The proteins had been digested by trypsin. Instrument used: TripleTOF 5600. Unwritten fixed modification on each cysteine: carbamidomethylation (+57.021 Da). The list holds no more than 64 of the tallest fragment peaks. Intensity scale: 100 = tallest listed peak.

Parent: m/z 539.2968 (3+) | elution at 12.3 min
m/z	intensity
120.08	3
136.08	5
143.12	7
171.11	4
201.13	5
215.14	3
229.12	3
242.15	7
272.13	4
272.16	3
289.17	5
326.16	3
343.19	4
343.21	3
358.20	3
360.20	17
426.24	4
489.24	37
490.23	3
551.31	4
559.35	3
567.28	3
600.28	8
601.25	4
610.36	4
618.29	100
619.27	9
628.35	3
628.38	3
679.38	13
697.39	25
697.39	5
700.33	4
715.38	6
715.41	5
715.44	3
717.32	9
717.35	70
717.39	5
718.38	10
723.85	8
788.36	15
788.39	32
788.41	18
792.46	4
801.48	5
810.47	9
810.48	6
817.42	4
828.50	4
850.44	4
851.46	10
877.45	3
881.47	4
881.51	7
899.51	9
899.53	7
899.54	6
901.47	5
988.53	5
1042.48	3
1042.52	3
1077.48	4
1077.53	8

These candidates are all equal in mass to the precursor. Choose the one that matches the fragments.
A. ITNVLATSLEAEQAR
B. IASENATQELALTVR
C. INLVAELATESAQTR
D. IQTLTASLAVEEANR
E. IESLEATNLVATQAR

Answer: D
Matches among the b and y ions: 1 for A, 4 for B, 0 for C, 12 for D and 0 for E.

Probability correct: 99%
What each peak is: 143.12 (internal-AV-CO), 171.11 (internal-AV), 242.15 (b2), 272.13 (y2-NH3), 272.16 (internal-ASL), 289.17 (y2), 360.20 (y3), 489.24 (y4), 600.28 (y5-H2O), 601.25 (y5-NH3), 610.36 (b6-H2O), 618.29 (y5), 628.35 (b6), 697.39 (b7-H2O), 700.33 (y6-NH3), 715.41 (b7), 717.35 (y6), 788.39 (y7), 810.47 (b8-H2O), 828.50 (b8), 881.51 (b9-H2O), 899.51 (b9), 901.47 (y8), 1042.52 (y10-NH3)